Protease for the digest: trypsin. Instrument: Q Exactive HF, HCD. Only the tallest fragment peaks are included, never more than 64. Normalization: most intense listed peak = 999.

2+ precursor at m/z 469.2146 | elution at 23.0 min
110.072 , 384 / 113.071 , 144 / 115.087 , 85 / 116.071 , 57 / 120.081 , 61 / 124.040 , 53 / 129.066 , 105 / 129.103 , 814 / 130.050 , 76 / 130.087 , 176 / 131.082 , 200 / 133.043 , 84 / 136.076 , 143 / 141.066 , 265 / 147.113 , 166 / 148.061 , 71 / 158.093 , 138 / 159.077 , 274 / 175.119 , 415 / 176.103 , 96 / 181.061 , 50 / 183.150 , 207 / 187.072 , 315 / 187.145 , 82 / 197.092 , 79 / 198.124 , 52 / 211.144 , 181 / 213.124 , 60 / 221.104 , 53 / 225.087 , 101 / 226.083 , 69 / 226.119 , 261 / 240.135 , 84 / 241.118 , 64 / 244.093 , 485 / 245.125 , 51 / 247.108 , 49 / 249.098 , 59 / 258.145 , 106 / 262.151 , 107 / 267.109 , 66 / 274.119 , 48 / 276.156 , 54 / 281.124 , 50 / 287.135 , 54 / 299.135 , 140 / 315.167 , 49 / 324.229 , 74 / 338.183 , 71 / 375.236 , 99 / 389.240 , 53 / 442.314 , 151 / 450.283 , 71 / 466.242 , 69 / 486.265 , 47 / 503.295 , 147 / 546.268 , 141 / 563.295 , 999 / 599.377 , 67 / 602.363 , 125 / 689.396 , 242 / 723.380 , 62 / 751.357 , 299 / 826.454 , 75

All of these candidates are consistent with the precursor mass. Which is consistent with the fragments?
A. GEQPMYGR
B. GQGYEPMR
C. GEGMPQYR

C - GEGMPQYR. Matched b and y ions by option: 3 for A, 1 for B and 7 for C.

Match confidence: 99%
Explained peaks:
y1	175.12
y2	338.18
y3	466.24
y4	563.30
y6	751.36
b2	187.07
b3	244.09
y1-NH3	158.09
y4-NH3	546.27
b3-H2O	226.08
a2	159.08
Y immonium	136.08